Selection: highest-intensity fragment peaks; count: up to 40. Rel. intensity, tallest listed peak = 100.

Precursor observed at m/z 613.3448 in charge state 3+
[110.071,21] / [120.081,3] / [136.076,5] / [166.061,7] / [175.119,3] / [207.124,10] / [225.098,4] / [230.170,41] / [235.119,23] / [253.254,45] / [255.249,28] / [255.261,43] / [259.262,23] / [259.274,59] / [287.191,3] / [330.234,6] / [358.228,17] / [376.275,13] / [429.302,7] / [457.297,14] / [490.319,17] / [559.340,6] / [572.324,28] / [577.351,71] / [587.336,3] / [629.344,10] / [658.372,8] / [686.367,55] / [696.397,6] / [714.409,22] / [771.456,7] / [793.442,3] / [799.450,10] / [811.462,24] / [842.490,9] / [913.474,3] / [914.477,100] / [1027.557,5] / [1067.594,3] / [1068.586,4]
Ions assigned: y1 +K[+229.1629] (376.28); y2 +N (490.32); y3 +S (577.35); y4 +H (714.41); y5 +P (811.46); b1 +[+229.1629]-G (287.19); b2 +A (358.23); b3 +V (457.30); b4 +D (572.32); b5 +G (629.34); b6 +G (686.37); b7 +L (799.45); b8 +D (914.48); b9 +I (1027.56); y3-H2O (559.34); y4-H2O (696.40); a2 (330.23); a3 (429.30); a6 (658.37); a7 (771.46); internal-PH-CO (207.12); internal-HS (225.10); internal-PH (235.12); imm(H) (110.07); cleaved tag (230.17)
First choice: [+229.1629]-GAVDGGLDIPHSNK[+229.1629]
Estimated confidence: 99%
Modified residues: a TMT 6/10/11-plex tag on the N-terminus and a TMT 6/10/11-plex tag on K14
Explained intensity: 69%
Species: Mytilus galloprovincialis
Neutral mass: 1837.013 Da
Residues the ladder does not order: none

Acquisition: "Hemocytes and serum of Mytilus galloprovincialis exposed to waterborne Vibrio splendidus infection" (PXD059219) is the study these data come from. Source organism: Mytilus galloprovincialis. Experimental condition: run type: fraction series; material: hemocytes; tmt mix: 5 control and 5 Vibrio splendidus infected pools; fraction: high pH fraction 4. Protease for the digest: trypsin. Instrument for these spectra: LTQ Orbitrap Elite.